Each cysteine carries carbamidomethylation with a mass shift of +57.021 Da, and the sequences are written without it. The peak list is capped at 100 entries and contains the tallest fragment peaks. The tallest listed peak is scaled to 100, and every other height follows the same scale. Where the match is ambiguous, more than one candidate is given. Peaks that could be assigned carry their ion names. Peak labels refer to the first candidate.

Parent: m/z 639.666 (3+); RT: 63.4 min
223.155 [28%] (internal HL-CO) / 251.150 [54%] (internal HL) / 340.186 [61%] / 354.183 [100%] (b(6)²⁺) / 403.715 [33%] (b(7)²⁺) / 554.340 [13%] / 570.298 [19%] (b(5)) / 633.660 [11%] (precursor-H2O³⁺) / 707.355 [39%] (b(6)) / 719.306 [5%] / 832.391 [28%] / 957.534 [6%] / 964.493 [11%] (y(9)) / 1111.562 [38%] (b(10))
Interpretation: DRLGQHVFGTNTHHLGK 0.90
Modifications: none
Backbone bonds with an ion: 5 of 16
Protein: Lipopolysaccharide ABC export system, ATP-binding protein (PP_1779, Q88LZ7)
Protein's organism: Pseudomonas putida
Observed mass: 1915.976 Da

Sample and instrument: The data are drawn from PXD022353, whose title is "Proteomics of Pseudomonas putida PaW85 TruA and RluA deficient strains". Biological source: Pseudomonas putida KT2440. Digest: trypsin. Acquisition instrument: LTQ Orbitrap XL.